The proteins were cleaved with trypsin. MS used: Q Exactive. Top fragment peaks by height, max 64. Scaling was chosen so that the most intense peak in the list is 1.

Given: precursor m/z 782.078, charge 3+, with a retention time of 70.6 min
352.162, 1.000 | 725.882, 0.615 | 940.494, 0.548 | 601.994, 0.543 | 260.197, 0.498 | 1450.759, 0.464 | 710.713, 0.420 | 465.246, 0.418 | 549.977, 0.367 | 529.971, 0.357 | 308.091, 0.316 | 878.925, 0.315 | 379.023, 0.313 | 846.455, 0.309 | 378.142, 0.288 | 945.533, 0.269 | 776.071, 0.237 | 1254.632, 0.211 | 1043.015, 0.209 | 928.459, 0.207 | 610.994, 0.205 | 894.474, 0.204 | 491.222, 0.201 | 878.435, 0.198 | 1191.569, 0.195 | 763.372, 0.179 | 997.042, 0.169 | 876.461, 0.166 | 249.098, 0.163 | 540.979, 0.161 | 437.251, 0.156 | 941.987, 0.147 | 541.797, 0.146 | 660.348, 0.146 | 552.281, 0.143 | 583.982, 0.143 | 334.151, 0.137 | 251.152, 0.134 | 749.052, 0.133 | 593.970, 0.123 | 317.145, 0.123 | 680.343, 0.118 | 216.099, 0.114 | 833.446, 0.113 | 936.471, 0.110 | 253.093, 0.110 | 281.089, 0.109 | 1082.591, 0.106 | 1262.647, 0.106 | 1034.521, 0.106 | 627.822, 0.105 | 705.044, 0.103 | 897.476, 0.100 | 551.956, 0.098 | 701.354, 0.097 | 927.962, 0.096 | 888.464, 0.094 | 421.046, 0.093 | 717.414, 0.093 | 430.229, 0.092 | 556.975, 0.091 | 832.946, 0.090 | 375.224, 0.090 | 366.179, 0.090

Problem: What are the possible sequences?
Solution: VDHLSQTLPVGDHVETLQDLK
Assignment confidence: 0.99

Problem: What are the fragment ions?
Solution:
216.099: internal SQ
251.152: internal HL
253.093: internal DH
260.197: y2
317.145: internal SQT
334.151: b3-H2O
352.162: b3
366.179: internal DHL
375.224: y3
430.229: internal LSQT
437.251: a4
465.246: b4
541.797: y9 2+
552.281: b5
627.822: y11 2+
680.343: b6
710.713: y19 3+
717.414: y6
725.882: y13 2+
749.052: y20 3+
763.372: b7-H2O
776.071: prec-H2O 3+
832.946: y15 2+
833.446: y15 2+ iso1
846.455: y7
876.461: b8-H2O
888.464: y16-NH3 2+
894.474: b8
940.494: y17 2+
945.533: y8
997.042: y18 2+
1034.521: b19-NH3 2+
1043.015: b19 2+
1082.591: y9
1254.632: y11
1262.647: b12
1450.759: y13